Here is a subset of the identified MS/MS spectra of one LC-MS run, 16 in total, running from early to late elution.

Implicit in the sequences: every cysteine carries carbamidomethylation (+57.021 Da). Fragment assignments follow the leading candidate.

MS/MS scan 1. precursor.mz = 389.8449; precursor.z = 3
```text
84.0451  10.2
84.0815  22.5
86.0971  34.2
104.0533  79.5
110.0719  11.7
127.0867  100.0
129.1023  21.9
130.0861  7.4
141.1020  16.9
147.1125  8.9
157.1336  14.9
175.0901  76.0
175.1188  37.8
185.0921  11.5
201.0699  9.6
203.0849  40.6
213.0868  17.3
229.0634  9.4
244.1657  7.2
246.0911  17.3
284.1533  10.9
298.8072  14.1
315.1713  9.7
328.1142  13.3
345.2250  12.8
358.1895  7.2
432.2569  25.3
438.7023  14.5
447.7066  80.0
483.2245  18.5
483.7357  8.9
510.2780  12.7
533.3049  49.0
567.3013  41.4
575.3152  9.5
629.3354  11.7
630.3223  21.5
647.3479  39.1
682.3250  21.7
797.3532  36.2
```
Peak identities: y1 +R at 175.12, y4 +PTH at 510.28, y5 +G at 567.30, y5^2+ at 284.15, y6 +D at 682.33, y7 +D at 797.35, y8^2+ +P at 447.71, y8^3+ at 298.81, y9^2+ +A at 483.22, b2 +AM at 203.08, y8-H2O^2+ at 438.70, a2 at 175.09, internal PD-CO at 185.09, internal PD at 213.09, internal PDD at 328.11, imm(M) at 104.05, imm(H) at 110.07
Call: AMAPDDGPTHR
Est. probability: 99%
Alternatives: none in contention
Chemical formula: C47H74N16O17S
Monoisotopic mass: 1166.5139 Da
Explained intensity: 53%

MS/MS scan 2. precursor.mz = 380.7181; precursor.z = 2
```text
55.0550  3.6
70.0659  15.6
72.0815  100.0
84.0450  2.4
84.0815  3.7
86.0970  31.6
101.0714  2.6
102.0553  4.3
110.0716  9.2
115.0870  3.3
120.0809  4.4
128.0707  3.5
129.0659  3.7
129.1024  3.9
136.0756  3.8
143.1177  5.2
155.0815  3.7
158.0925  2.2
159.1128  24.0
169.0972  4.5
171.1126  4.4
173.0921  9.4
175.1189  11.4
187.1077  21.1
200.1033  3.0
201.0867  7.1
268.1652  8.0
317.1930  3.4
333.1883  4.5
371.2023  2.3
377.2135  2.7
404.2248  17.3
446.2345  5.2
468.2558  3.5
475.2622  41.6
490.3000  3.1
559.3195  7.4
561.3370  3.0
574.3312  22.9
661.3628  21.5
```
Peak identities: y1 +R at 175.12, y3 +SA at 333.19, y4 +A at 404.22, y5 +A at 475.26, y6 +V at 574.33, y7 +S at 661.36, b2 +VS at 187.11, y1-NH3 at 158.09, b2-H2O at 169.10, b3-H2O at 268.17, a2 at 159.11, internal VA-CO at 143.12, internal VA at 171.11, imm(V) at 72.08
Call: VSVAASAR
Est. probability: 99%
Alternatives: none in contention
Chemical formula: C31H57N11O11
Monoisotopic mass: 759.4239 Da
Explained intensity: 66%

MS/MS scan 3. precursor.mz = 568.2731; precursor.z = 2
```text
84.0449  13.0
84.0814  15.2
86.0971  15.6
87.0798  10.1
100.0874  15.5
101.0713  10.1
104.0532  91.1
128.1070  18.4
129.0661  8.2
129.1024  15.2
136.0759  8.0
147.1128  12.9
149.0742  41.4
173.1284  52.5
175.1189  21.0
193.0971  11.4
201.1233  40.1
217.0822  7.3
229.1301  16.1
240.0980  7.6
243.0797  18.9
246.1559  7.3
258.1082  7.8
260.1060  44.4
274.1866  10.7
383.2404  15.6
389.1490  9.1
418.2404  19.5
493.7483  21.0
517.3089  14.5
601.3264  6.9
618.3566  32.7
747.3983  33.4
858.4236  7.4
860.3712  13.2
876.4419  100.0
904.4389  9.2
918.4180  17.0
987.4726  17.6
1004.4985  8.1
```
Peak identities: y1 +R at 175.12, y2 +A at 246.16, y4 +TA at 418.24, y5 +V at 517.31, y6 +T at 618.36, y7 +E at 747.40, y8 +E at 876.44, y9 +Q at 1004.50, b2 +MQ at 260.11, b3 +E at 389.15, y2-NH3 at 229.13, y6-NH3 at 601.33, y8-H2O at 858.42, y9-NH3 at 987.47, y9-H2O^2+ at 493.75, b2-NH3 at 243.08, internal TV-CO at 173.13, internal TV at 201.12, internal QE-H2O at 240.10, internal QE at 258.11, imm(E-H2O) at 84.04, imm(Q) at 101.07, imm(M) at 104.05
Call: MQEETVTAAR
Est. probability: 99%
Alternatives: none in contention
Chemical formula: C45H78N14O18S
Monoisotopic mass: 1134.5339 Da
Explained intensity: 71%

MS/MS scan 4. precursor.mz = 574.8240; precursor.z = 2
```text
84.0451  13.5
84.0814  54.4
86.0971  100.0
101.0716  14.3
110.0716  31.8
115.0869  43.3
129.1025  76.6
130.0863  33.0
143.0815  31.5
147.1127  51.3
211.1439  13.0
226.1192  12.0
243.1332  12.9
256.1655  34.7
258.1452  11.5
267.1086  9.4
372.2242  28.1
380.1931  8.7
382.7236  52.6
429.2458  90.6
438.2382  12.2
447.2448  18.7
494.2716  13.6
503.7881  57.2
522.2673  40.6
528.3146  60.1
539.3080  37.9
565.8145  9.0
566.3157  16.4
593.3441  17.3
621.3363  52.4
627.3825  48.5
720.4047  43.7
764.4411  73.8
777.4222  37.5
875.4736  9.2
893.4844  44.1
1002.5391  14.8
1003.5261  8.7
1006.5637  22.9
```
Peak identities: y1 +K at 147.11, y3 +PQ at 372.22, y4 +G at 429.25, y5 +V at 528.31, y6 +V at 627.38, y7 +H at 764.44, y7^2+ at 382.72, y8 +E at 893.48, y8^2+ at 447.24, y9 +L at 1006.56, y9^2+ at 503.79, y10^2+ +A at 539.31, b2 +AA at 143.08, b3 +L at 256.17, b5 +EH at 522.27, b6 +V at 621.34, b7 +V at 720.40, b8 +G at 777.42, b10 +PQ at 1002.54, y1-H2O at 129.10, y1-NH3 at 130.09, y2-NH3 at 258.15, y8-H2O at 875.47, y8-H2O^2+ at 438.24, a2 at 115.09, a5 at 494.27, a6 at 593.34, precursor-H2O^2+ at 565.81, precursor-NH3^2+ at 566.32, internal PQ at 226.12, internal LE at 243.13, internal EH at 267.11, internal LEH at 380.19, imm(E-H2O) at 84.05, imm(K-NH3) at 84.08, imm(L/I) at 86.10, imm(Q) at 101.07, imm(H) at 110.07
Call: AALEHVVGPQK
Est. probability: 99%
Alternatives: none in contention
Chemical formula: C51H85N15O15
Monoisotopic mass: 1147.6350 Da
Explained intensity: 98%

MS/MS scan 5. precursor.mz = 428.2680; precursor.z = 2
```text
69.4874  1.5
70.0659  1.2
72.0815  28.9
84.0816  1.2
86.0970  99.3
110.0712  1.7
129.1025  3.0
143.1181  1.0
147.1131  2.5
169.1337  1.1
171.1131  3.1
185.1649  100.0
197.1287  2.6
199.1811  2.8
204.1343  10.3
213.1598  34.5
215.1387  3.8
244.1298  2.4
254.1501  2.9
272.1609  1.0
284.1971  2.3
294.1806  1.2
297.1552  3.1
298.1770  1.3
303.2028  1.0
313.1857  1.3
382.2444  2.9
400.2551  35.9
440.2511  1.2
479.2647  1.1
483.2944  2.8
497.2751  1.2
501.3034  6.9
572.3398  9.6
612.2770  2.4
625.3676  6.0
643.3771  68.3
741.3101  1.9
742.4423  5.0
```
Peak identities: y1 +K at 147.11, y2 +G at 204.13, y3 +V at 303.20, y4 +P at 400.26, y5 +T at 501.30, y6 +A at 572.34, y7 +A at 643.38, y8 +V at 742.44, b2 +LV at 213.16, b3 +A at 284.20, y1-H2O at 129.10, y4-H2O at 382.24, y5-H2O at 483.29, y7-H2O at 625.37, y7-H2O^2+ at 313.19, a2 at 185.16, internal VA-CO at 143.12, internal PV-CO at 169.13, internal VA at 171.11, internal PV at 197.13, internal AAT at 244.13, internal PVG at 254.15, internal TPV at 298.18, imm(P) at 70.07, imm(V) at 72.08, imm(K-NH3) at 84.08, imm(L/I) at 86.10
Call: LVAATPVGK
Est. probability: 99%
Alternatives: none in contention
Chemical formula: C39H70N10O11
Monoisotopic mass: 854.5226 Da
Explained intensity: 95%

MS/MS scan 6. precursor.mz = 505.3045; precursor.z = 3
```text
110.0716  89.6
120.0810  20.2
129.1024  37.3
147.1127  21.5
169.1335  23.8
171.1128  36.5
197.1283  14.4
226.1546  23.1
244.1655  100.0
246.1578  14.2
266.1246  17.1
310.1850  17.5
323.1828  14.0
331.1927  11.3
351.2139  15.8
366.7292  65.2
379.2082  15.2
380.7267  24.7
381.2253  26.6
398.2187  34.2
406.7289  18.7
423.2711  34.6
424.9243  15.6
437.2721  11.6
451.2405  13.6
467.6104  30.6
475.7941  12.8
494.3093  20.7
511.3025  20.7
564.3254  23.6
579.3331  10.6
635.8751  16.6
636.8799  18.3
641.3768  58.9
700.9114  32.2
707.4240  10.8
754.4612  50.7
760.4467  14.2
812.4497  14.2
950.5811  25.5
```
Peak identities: y1 +K at 147.11, y2 +P at 244.17, y3 +H at 381.23, y4 +L at 494.31, y5 +F at 641.38, y6 +L at 754.46, y8 +PV at 950.58, y8^2+ at 475.79, y11^2+ +HGK at 636.88, y11^3+ at 424.92, y13^2+ +GA at 700.91, y13^3+ at 467.61, b2 +IG at 171.11, b4 +AH at 379.21, b6 +GK at 564.33, b7^2+ +P at 331.19, b8 +V at 760.45, b8^2+ at 380.73, b9^2+ +L at 437.27, b12^2+ +FLH at 635.88, y1-H2O at 129.10, y2-H2O at 226.15, a4 at 351.21, internal PV-CO at 169.13, internal PV at 197.13, internal GAH at 266.12, internal HGK at 323.18, internal FLH at 398.22, internal LFLH at 511.30, internal PVLFLH at 707.42, imm(H) at 110.07, imm(F) at 120.08
Call: IGAHGKPVLFLHPK
Est. probability: 99%
Alternatives: none in contention
Chemical formula: C73H116N20O15
Monoisotopic mass: 1512.8929 Da
Explained intensity: 82%

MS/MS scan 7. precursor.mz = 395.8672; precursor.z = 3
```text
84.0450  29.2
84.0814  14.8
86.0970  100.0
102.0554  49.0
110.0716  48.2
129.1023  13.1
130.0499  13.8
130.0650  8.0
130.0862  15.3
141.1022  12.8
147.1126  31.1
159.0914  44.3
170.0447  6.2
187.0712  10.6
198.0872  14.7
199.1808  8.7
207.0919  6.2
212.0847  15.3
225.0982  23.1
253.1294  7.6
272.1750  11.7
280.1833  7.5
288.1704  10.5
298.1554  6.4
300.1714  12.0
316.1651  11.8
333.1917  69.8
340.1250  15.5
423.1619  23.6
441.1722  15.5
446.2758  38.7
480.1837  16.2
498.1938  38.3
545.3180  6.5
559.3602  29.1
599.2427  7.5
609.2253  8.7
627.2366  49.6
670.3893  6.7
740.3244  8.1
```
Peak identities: y1 +K at 147.11, y2 +W at 333.19, y3 +L at 446.28, y4 +L at 559.36, y4^2+ at 280.18, b2 +HS at 225.10, b3 +D at 340.13, b4 +T at 441.17, b5 +G at 498.19, b6 +E at 627.24, b7 +L at 740.32, y1-H2O at 129.10, y1-NH3 at 130.09, y2-NH3 at 316.17, y5-H2O at 670.39, b4-H2O at 423.16, b4-H2O^2+ at 212.08, b5-H2O at 480.18, b6-H2O at 609.23, a6 at 599.24, internal GE at 187.07, internal LW-CO at 272.18, internal LW at 300.17, imm(E-H2O) at 84.05, imm(K-NH3) at 84.08, imm(L/I) at 86.10, imm(E) at 102.06, imm(H) at 110.07, imm(W) at 159.09
Call: HSDTGELLWK
Est. probability: 99%
Alternatives: none in contention
Chemical formula: C53H80N14O17
Monoisotopic mass: 1184.5826 Da
Explained intensity: 88%

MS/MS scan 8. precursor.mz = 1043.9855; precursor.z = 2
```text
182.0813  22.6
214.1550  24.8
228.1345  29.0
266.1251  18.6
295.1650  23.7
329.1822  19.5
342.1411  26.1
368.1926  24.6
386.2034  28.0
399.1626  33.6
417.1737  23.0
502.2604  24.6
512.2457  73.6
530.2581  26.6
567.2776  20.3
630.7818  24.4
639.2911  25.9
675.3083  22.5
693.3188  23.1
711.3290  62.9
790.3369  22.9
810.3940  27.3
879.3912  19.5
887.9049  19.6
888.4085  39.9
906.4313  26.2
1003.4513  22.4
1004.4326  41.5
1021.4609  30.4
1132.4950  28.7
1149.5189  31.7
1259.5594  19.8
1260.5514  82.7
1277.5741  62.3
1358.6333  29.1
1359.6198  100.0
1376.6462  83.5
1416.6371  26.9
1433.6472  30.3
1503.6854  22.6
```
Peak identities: y1 +Y at 182.08, y2 +L at 295.17, y6 at 567.28, y8 +GS at 711.33, y9 +V at 810.39, b8 at 906.43, b9 +D at 1021.46, b10 +Q at 1149.52, b11 +Q at 1277.57, b11^2+ at 639.29, b12 +V at 1376.65, y8-H2O at 693.32, b6-NH3 at 675.31, b7-NH3 at 790.34, b9-H2O at 1003.45, b9-NH3 at 1004.43, b10-NH3 at 1132.50, b11-H2O at 1259.56, b11-NH3 at 1260.55, b11-NH3^2+ at 630.78, b12-H2O at 1358.63, b12-NH3 at 1359.62, b13-NH3 at 1416.64, b14-NH3 at 1503.69, b18-H2O^2+ at 887.90, a2 at 214.16, a3 at 329.18, internal QV at 228.13, b18-H2O^2+ iso1 at 888.41
Call: QLDTPHDVDQQVGSGTGGLY
Est. probability: 90%
Alternatives: none in contention
Chemical formula: C88H135N25O34
Monoisotopic mass: 2085.9603 Da
Explained intensity: 76%

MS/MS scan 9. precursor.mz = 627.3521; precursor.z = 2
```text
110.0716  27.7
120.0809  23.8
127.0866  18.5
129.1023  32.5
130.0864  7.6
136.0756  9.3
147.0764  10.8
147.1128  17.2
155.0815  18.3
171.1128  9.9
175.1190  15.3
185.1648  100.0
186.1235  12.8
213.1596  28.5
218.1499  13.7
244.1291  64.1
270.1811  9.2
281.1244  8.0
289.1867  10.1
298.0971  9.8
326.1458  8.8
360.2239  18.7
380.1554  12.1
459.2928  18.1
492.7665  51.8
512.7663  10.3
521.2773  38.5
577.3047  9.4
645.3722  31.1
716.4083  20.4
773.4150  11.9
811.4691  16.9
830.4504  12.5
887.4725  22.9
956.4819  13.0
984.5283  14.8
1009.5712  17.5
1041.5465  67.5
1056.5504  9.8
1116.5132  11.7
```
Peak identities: y1 +K at 147.11, y2 +A at 218.15, y3 +A at 289.19, y4 +A at 360.22, y5 +V at 459.29, y6 +W at 645.37, y7 +A at 716.41, y8 +N at 830.45, y9 +G at 887.47, y10 +P at 984.53, y10^2+ at 492.77, y11 +G at 1041.55, y11^2+ at 521.28, b2 +IV at 213.16, b3 +G at 270.18, y1-H2O at 129.10, y1-NH3 at 130.09, y11-NH3^2+ at 512.77, a2 at 185.16, internal GP-CO at 127.09, internal GP at 155.08, internal VA at 171.11, internal GPGN at 326.15
Call: IVGPGNAWVAAAK
Est. probability: 99%
Alternatives: none in contention
Chemical formula: C58H92N16O15
Monoisotopic mass: 1252.6928 Da
Explained intensity: 67%

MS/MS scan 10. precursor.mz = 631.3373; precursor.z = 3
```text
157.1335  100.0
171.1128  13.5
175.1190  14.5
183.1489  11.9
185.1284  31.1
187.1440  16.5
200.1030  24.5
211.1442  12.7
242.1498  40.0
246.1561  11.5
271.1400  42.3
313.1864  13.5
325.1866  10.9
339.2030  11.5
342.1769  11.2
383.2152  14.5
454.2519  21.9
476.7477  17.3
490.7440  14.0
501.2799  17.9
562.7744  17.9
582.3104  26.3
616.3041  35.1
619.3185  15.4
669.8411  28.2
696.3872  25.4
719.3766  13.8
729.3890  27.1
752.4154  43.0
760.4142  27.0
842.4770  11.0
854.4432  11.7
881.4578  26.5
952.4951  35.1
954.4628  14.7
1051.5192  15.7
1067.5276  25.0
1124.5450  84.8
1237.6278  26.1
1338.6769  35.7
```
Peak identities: y1 +R at 175.12, y2 +A at 246.16, y3 +H at 383.22, y4 +A at 454.25, y5 +Q at 582.31, y7 +GL at 752.42, y8 +E at 881.46, y9 +A at 952.50, y9^2+ at 476.75, y10 +D at 1067.53, y11 +G at 1124.55, y11^2+ at 562.77, y12 +L at 1237.63, y12^2+ at 619.32, y13 +T at 1338.68, y13^2+ at 669.84, y14^2+ +V at 719.38, y18^2+ at 854.44, b2 +AI at 185.13, b3 +G at 242.15, b4 +A at 313.19, a2 at 157.13, internal IG at 171.11, internal QA at 200.10, internal GAAA at 271.14
Call: AIGAAAVTLGDAEGLQAHAR
Est. probability: 99%
Alternatives: none in contention
Chemical formula: C80H134N26O27
Monoisotopic mass: 1890.9912 Da
Explained intensity: 74%

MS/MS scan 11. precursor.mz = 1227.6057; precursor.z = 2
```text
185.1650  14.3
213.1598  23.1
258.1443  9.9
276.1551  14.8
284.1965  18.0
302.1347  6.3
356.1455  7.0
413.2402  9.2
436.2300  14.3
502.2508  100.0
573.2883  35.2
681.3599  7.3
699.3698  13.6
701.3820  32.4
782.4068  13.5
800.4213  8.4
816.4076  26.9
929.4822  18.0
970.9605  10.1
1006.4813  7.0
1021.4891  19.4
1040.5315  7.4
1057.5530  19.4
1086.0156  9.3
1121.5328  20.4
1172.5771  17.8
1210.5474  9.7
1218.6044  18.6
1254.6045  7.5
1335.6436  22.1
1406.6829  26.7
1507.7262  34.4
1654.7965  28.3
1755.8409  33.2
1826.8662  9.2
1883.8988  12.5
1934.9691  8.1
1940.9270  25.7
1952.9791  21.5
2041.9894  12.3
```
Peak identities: y2 +EK at 276.16, y4 +PE at 502.25, y5 +A at 573.29, y6 +K at 701.38, y7 +D at 816.41, y9 +QI at 1057.55, y10 +D at 1172.58, y11 +Y at 1335.64, y12 +A at 1406.68, y13 +T at 1507.73, y14 +F at 1654.80, y15 +T at 1755.84, y16 +A at 1826.87, y17 +G at 1883.90, y18 +G at 1940.93, y18^2+ at 970.96, y19 +T at 2041.99, y19^2+ at 1021.49, y20^2+ +E at 1086.02, y21^2+ +A at 1121.53, b2 +VL at 213.16, b3 +A at 284.20, b4 +E at 413.24, b8 at 699.37, b9 +T at 800.42, b19 at 1952.98, y2-H2O at 258.14, y9-NH3 at 1040.53, b8-H2O at 681.36, b9-H2O at 782.41, b19-H2O at 1934.97, a2 at 185.17, precursor-H2O^2+ at 1218.60, internal AET at 302.13, internal PEE at 356.15
Call: VLAETGGATFTAYDQIDKAPEEK
Est. probability: 99%
Alternatives: none in contention
Chemical formula: C108H168N26O39
Monoisotopic mass: 2453.1962 Da
Explained intensity: 92%

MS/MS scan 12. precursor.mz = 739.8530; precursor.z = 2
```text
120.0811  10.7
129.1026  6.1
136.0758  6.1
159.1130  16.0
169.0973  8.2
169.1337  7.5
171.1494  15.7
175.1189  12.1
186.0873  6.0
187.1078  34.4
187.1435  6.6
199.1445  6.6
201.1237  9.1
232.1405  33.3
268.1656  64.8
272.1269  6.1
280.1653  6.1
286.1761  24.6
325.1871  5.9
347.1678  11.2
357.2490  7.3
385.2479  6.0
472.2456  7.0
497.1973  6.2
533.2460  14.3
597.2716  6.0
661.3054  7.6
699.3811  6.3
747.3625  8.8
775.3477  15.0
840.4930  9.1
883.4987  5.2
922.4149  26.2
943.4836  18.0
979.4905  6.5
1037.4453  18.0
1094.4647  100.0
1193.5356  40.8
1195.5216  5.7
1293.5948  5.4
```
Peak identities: y1 +R at 175.12, y2 +G at 232.14, y3 +D at 347.17, y4 +W at 533.25, y5 +Q at 661.31, y6 +N at 775.35, y7 +F at 922.41, y8 +D at 1037.45, y9 +G at 1094.46, y10 +V at 1193.54, y10^2+ at 597.27, b2 +VS at 187.11, b3 +V at 286.18, b4 +V at 385.25, b2-H2O at 169.10, b3-H2O at 268.17, a2 at 159.11, a4 at 357.25, internal VV-CO at 171.15, internal VV at 199.14, imm(F) at 120.08
Call: VSVVGDFNQWDGR
Est. probability: 99%
Alternatives: none in contention
Chemical formula: C65H95N19O21
Monoisotopic mass: 1477.6950 Da
Explained intensity: 78%

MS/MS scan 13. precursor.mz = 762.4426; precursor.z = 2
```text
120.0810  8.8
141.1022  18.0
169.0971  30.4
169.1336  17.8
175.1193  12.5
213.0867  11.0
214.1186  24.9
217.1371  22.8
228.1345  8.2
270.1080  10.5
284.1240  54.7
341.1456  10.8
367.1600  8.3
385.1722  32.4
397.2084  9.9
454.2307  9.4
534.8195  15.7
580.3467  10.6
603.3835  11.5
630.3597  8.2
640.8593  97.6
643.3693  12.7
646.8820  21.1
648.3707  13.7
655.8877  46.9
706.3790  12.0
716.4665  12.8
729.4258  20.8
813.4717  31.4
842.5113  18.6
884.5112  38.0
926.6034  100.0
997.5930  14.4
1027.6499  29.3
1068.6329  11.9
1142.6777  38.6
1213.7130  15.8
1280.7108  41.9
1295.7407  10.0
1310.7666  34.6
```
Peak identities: y1 +R at 175.12, y5 at 603.38, y6 +L at 716.47, y8 +PI at 926.60, y9 +T at 1027.65, y10 +D at 1142.68, y11 +A at 1213.71, y12 +P at 1310.77, y12^2+ at 655.89, b2 +VN at 214.12, y12-H2O^2+ at 646.88, internal PAD at 284.12, internal PADT at 385.17
Call: VNPADTPILTLTLR
Est. probability: 99%
Alternatives: none in contention
Chemical formula: C68H118N18O21
Monoisotopic mass: 1522.8719 Da
Explained intensity: 45%

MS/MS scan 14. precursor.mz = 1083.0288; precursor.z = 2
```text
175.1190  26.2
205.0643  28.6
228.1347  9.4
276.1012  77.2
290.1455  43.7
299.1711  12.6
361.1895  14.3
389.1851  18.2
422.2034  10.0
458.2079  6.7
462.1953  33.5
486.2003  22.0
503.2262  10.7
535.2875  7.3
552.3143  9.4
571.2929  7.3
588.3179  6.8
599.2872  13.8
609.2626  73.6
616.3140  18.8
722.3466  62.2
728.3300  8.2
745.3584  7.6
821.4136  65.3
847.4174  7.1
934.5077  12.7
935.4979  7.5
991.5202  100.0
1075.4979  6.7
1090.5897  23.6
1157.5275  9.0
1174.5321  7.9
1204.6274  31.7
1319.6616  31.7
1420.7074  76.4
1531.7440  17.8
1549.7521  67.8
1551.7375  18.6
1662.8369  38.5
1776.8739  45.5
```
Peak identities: y1 +R at 175.12, y2 +D at 290.15, y4 +GD at 462.20, y5 +F at 609.26, y6 +I at 722.35, y7 +V at 821.41, y8 +I at 934.51, y9 +G at 991.52, y10 +V at 1090.59, y11 +N at 1204.63, y12 +D at 1319.66, y13 +T at 1420.71, y14 +E at 1549.75, y15 +L at 1662.84, y16 +N at 1776.87, b2 +GM[Oxidation] at 205.06, b3 +A at 276.10, b4 +L at 389.19, b5 +N at 503.23, b6 +L at 616.31, b7 +E at 745.36, b11 at 1174.53, y14-H2O at 1531.74, b5-NH3 at 486.20, b6-CH4SO at 552.31, b6-NH3 at 599.29, b7-NH3 at 728.33, a4 at 361.19, a6 at 588.32, internal LN at 228.13, internal ALN at 299.17
Call: GM[Oxidation]ALNLETDNVGIVIFGDDR
Est. probability: 99%
Alternatives: none in contention
Chemical formula: C92H149N25O33S
Monoisotopic mass: 2164.0470 Da
Explained intensity: 93%

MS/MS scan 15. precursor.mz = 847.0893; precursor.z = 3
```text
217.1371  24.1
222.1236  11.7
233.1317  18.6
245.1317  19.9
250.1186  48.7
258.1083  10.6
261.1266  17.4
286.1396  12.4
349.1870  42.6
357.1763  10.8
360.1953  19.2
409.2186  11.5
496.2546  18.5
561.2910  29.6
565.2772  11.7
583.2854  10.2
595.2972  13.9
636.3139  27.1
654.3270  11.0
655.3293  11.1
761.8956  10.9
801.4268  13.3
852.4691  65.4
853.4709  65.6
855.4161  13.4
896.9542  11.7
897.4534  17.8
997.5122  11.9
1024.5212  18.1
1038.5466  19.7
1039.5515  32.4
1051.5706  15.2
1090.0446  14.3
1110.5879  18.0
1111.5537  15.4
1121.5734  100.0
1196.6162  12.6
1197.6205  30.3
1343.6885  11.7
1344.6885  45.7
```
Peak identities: y3 +SFR at 409.22, y4 +W at 595.30, y9 at 1024.52, y10 +P at 1121.57, y10^2+ at 561.29, b3 +VDA at 286.14, b4 +A at 357.18, internal DAA at 258.11
Call: VDAALTEQLGQEYPGSTALWSFR
Est. probability: 90%
Alternatives: none in contention
Chemical formula: C114H171N29O37
Monoisotopic mass: 2538.2391 Da
Explained intensity: 22%

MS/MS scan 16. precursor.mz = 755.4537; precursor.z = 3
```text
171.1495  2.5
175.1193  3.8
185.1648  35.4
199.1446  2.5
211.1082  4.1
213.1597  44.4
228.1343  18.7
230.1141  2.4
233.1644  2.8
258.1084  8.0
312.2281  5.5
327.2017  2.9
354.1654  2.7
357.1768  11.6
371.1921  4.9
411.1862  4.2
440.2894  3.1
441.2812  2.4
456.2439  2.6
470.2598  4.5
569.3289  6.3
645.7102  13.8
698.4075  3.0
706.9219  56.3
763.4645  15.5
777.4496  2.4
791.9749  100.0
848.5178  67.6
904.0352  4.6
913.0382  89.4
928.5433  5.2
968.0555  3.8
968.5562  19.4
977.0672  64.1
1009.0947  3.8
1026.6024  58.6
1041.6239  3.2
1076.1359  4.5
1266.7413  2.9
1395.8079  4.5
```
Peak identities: y1 +R at 175.12, y13^2+ at 706.92, y14^2+ +L at 763.46, y15^2+ +G at 791.97, y16^2+ +L at 848.52, y17^2+ +E at 913.04, y18^2+ +Q at 977.07, y19^2+ +V at 1026.60, y20^2+ +V at 1076.14, b2 +IV at 213.16, b3 +V at 312.23, b4 +Q at 440.29, b5 +E at 569.33, y13-NH3 at 1395.81, y13-NH3^2+ at 698.41, y17-H2O^2+ at 904.04, y18-H2O^2+ at 968.06, y18-NH3^2+ at 968.56, a2 at 185.16, internal VV-CO at 171.15, internal VV at 199.14, internal VQ at 228.13, internal QE-CO at 230.11, internal QE at 258.11, internal VVQ at 327.20, internal VQE at 357.18, internal QEL at 371.19, internal VVQE at 456.24, internal VQEL at 470.26
Call: IVVQELGLPLVVRPSYVLGGR
Est. probability: 90%
Alternatives: none in contention
Chemical formula: C105H178N28O27
Monoisotopic mass: 2263.3416 Da
Explained intensity: 93%

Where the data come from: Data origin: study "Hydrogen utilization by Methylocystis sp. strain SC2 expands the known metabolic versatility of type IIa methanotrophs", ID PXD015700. Organism(s): Methylocystis hydrogenophila. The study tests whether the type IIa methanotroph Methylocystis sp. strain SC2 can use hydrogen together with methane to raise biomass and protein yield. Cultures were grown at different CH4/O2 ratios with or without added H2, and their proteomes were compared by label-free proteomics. Recorded for this sample: strain: SC2; material: cells. Proteolysis: trypsin. Mass spectrometer: Q Exactive.